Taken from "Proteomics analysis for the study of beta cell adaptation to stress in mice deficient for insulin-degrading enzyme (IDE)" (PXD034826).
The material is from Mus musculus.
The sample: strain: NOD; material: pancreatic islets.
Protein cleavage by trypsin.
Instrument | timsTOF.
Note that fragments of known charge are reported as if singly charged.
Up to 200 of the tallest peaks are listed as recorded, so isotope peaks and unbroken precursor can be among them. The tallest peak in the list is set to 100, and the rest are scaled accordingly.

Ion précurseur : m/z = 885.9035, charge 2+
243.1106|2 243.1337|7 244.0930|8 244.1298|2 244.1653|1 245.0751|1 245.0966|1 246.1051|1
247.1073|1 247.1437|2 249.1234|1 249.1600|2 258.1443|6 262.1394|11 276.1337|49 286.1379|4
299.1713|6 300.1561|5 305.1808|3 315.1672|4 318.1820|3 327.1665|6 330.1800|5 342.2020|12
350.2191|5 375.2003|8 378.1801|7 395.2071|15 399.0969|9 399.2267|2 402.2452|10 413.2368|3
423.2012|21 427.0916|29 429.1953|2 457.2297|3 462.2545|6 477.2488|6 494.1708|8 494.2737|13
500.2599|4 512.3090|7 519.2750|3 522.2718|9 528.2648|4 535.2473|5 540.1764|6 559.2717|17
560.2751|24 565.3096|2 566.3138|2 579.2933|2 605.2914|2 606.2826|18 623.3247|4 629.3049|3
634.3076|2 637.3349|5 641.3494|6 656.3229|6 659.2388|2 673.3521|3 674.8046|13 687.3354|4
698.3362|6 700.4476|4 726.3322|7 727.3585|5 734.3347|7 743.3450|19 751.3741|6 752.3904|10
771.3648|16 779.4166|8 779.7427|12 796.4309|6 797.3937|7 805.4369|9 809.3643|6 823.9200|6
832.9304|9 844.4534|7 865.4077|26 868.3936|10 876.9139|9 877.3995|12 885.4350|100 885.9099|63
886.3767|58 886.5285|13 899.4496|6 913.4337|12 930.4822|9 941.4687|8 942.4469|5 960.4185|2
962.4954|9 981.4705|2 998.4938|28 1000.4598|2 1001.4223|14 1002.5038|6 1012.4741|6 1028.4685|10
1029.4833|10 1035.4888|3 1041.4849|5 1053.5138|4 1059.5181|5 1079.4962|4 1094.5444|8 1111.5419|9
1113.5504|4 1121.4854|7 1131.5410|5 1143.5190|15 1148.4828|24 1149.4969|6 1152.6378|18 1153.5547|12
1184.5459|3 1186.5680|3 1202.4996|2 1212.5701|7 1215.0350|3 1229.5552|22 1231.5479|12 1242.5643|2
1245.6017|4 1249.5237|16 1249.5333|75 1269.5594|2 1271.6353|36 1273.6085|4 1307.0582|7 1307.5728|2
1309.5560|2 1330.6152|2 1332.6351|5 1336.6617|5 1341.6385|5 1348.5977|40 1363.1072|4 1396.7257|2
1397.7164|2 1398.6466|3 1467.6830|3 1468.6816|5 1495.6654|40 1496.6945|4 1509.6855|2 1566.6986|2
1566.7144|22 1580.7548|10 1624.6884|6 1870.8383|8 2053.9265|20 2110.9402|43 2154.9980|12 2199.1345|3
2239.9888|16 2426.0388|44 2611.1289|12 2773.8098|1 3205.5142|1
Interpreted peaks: 262.14 y2 +DK, 462.25 y4 +TV, 771.36 y6 +H[Carbamidomethyl]D, 1001.42 y8 +DD, 1148.48 y9 +F, 1249.53 y10 +T, 1348.60 y11 +V, 674.80 y11²⁺, 1495.67 y12 +F, 1566.71 y13 +A, 276.13 b3 +GFA, 423.20 b4 +F, 522.27 b5 +V, 623.32 b6 +T, 1309.56 b11, 1624.69 b14 +TVD, 244.13 y2-H2O, 559.27 y5-H2O, 395.21 a4, 494.27 a5, 318.18 int AFV
Candidates:
1) GFAFVTFDDH[Carbamidomethyl]DTVDK: leaning, 70%
Measured neutral mass: 1769.792 Da